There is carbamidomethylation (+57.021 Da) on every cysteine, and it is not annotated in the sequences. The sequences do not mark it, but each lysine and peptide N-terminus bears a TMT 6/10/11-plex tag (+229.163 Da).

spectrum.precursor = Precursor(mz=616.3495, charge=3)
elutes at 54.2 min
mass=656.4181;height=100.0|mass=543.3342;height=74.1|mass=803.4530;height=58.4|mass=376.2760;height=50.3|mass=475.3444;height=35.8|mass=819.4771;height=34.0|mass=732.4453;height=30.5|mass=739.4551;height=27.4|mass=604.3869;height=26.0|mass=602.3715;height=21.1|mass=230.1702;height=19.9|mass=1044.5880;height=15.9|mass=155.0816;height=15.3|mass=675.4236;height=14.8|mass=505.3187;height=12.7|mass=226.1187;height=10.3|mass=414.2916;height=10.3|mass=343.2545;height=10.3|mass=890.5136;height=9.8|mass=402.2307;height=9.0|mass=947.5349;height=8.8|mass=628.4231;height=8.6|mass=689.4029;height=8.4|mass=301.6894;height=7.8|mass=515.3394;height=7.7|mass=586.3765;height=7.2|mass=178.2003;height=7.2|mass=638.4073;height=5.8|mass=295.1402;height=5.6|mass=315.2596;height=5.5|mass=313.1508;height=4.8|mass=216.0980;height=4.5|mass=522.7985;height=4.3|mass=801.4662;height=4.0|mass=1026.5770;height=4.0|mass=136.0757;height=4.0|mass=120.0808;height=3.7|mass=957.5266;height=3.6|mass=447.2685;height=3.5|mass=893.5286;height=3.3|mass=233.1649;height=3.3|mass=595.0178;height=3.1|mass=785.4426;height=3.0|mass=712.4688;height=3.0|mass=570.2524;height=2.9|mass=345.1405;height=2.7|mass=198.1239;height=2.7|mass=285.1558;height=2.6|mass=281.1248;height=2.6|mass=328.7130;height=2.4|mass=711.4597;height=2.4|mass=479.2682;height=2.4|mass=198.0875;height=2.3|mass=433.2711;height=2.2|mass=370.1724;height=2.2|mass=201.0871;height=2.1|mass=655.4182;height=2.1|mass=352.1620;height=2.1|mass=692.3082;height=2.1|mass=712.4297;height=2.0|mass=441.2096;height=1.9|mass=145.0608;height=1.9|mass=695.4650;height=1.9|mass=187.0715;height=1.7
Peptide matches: {"IAELM[+15.9949]PGASGAEVK": "99%"}
Bond coverage: 13 of 13
Stretches of unproven order: none
Fragment annotation:
145.06 int(SG)
155.08 int(PG)
198.09 int(GAS-H2O)
201.09 int(AE)
216.10 int(GAS)
226.12 int(PGA)
230.17 tag ion
313.15 int(PGAS)
315.26 a1
343.25 b1
345.14 int(SGAE)
370.17 int(PGASG)
376.28 y1
414.29 b2
441.21 int(PGASGA)
475.34 y2
515.34 a3
522.80 y9 2+
543.33 b3
586.38 y3-H2O
595.02 p-CH4SO 3+
604.39 y3
628.42 a4
638.41 b4-H2O
656.42 b4
675.42 y4
732.45 y5
739.46 b5-CH4SO
785.44 b5-H2O
801.47 y6-H2O
803.45 b5
819.48 y6
890.51 y7
893.53 b7-CH4SO
947.53 y8
957.53 b7
1026.58 y9-H2O
1044.59 y9

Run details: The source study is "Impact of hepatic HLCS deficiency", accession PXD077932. Source organism: Mus musculus. The sample: run type: fraction series; material: liver; genotype: Hlcs floxed; time: 24 h fasted; tmt mix: eGFP-injected control and iCre-injected Hlcs liver knockout; fraction: 3. The proteins underwent trypsin digestion. The fragmentation method was HCD, and the measurements were made on Orbitrap Fusion Lumos.